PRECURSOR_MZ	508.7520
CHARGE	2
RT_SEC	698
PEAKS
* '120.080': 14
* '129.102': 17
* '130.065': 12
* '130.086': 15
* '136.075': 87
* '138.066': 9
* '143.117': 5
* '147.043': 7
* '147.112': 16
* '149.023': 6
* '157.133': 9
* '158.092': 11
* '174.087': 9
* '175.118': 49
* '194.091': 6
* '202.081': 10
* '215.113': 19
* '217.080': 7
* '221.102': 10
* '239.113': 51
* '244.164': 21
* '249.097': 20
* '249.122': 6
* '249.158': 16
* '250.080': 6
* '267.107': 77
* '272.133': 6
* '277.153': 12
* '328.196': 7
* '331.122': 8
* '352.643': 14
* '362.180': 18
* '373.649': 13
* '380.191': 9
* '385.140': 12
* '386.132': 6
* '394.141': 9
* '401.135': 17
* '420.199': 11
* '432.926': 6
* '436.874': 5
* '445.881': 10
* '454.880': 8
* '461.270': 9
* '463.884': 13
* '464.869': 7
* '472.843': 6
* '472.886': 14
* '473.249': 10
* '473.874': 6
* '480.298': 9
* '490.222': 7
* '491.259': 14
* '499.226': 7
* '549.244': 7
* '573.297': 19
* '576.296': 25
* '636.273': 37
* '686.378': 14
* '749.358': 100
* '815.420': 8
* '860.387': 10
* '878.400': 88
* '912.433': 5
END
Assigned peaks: 147.11: y1, 244.16: y2, 573.30: y6, 686.38: y7, 815.42: y8, 202.08: b2, 331.12: b3, 129.10: y1-H2O, 130.09: y1-NH3, 174.09: a2
Assignment: NSELGQGSPK (90%)
Modified residues: none; Calculated monoisotopic mass: 1015.4934 Da; Precursor mass error: -3.9 ppm; Cleavages seen: 5 of 9; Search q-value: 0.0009; Organism: Mus musculus; Order taken from the database: N1-S2, G5-S8

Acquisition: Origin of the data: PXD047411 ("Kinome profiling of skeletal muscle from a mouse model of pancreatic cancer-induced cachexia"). Material from Mus musculus was analysed. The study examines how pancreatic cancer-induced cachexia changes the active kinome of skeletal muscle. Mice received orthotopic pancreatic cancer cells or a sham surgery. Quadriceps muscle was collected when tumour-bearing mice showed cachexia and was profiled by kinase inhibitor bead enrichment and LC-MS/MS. Sample details: strain: C57BL/6J; material: quadriceps muscle; extract: multiplexed kinase inhibitor bead enrichment. Cleavage enzyme: trypsin. MS/MS on Q Exactive HF, fragmentation by HCD.